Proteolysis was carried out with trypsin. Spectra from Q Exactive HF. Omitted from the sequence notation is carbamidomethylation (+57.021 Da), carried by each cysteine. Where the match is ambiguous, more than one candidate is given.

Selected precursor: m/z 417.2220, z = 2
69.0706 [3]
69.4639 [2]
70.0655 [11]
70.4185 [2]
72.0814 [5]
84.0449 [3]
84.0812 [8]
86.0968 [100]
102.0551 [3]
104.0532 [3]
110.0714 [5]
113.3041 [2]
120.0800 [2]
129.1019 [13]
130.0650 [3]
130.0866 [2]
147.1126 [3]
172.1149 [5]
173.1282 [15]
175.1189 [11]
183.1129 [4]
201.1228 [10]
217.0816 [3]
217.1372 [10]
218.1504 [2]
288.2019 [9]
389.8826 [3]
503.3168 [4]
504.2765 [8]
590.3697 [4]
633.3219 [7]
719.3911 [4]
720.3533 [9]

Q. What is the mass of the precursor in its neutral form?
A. It comes to 832.429 Da, via (m/z − 1.00728) × 2.

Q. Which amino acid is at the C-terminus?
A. Arginine (R)

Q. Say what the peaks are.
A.
175.1189 → y1 +R
288.2019 → y2 +I
504.2765 → y4 +SE
633.3219 → y5 +E
720.3533 → y6 +S
201.1228 → b2 +LS
183.1129 → b2-18
173.1282 → a2
217.0816 → int. SE
84.0449 → immonium E-18
86.0968 → immonium L/I
102.0551 → immonium E

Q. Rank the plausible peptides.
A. LSESEIR (firm)

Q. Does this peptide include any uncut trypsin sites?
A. No.

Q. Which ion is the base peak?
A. What appears at m/z 86.0968 is immonium L/I, namely the immonium ion of leucine or isoleucine.

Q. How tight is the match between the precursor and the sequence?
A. Referenced to the computed m/z of 417.2218, the error is +0.5 ppm.